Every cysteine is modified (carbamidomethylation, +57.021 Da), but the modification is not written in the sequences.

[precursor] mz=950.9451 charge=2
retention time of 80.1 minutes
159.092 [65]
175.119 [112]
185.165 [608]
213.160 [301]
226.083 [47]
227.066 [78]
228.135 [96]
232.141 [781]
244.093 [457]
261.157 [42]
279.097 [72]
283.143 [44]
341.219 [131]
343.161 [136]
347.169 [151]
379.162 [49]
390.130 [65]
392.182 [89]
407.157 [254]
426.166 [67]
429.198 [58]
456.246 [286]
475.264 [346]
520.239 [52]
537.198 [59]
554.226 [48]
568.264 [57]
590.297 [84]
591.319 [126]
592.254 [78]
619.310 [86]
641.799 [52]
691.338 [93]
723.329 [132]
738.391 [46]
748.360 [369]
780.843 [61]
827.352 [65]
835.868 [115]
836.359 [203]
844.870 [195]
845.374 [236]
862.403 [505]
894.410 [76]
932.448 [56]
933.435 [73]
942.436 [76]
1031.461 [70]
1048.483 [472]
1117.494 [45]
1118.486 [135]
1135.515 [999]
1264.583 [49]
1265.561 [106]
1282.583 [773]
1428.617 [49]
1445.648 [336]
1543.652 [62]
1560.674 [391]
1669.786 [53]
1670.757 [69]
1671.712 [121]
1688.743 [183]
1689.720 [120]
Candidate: LVQDYFSWNGTDKDGR - near certain, 99%
Chemical formula: C84H121N23O28
Monoisotopic mass: 1899.8751 Da
Precursor mass error: +0.3 ppm
Bond coverage: 14 of 15
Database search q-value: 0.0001
Residues whose order the peaks leave open: T11-D12
Peak labels:
y1 175.119
y2 232.141
y3 347.169
y4 475.264
y6 691.338
y7 748.360
y8 862.403
y9 1048.483
y10 1135.515
y10 2+ 568.264
y11 1282.583
y11 2+ 641.799
y12 1445.648
y12 2+ 723.329
y13 1560.674
y13 2+ 780.843
y14 1688.743
y14 2+ 844.870
y15 2+ 894.410
b2 213.160
b3 341.219
b4 456.246
b5 619.310
y8-NH3 845.374
y9-NH3 1031.461
y10-NH3 1118.486
y11-H2O 1264.583
y11-NH3 1265.561
y12-NH3 1428.617
y13-NH3 1543.652
y14-NH3 1671.712
y14-H2O 2+ 835.868
y14-NH3 2+ 836.359
a2 185.165
a5 591.319
precursor-NH3 2+ 942.436
int. VQ 228.135
int. QD 244.093
int. DY 279.097
int. VQD 343.161
int. QDY 407.157
int. DYF 426.166
int. QDYF 554.226
immonium W 159.092

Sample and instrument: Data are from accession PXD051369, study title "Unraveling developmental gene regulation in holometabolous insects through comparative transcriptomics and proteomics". Sample species: Bombyx mori. Experimental condition: material: whole animal; time: egg, freshly laid (white); stage: egg. Protein cleavage by trypsin. Mass spectrometer: Orbitrap Exploris 480. Fragmentation method: HCD.